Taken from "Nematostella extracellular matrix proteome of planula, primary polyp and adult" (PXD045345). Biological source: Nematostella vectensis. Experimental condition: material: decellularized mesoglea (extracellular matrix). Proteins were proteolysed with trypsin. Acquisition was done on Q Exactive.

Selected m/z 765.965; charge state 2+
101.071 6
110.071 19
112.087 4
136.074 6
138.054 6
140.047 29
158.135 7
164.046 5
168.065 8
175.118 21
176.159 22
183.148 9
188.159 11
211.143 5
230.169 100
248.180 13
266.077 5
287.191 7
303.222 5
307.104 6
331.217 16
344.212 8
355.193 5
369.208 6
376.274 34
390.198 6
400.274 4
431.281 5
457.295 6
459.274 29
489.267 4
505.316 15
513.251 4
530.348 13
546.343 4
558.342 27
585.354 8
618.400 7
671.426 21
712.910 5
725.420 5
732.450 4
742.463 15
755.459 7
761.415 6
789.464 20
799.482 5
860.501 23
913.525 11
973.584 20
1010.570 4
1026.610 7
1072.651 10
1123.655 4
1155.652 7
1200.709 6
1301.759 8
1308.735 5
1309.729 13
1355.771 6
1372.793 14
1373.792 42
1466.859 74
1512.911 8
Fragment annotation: imm. Q at 101.07, cleaved tag at 230.17, a1 at 303.22, b1 at 331.22, y1 at 376.27, a2 at 431.28, b2 at 459.27, y2 at 505.32, a3 at 530.35, b3 at 558.34, y3 at 618.40, b4 at 671.43, b5 at 742.46, y5 at 789.46, b6 at 799.48, y6 at 860.50, b7 at 913.53, y7 at 973.58, b8 at 1026.61, y8 at 1072.65, b9 at 1155.65, y9 at 1200.71
Potential peptides:
* (tmt)-TQVLAGNIEK(tmt) | almost certain
Elemental formula: C62[13C]8H121N15[15N]2O20
Calculated mass: 1529.9183 Da
Bond coverage: 9 of 9
Protein match: Eukaryotic translation initiation factor 3 subunit E (v1g163572, A7RWP6)
Species: Nematostella vectensis
Neutral mass: 1529.915 Da
Residues whose order the peaks leave open: none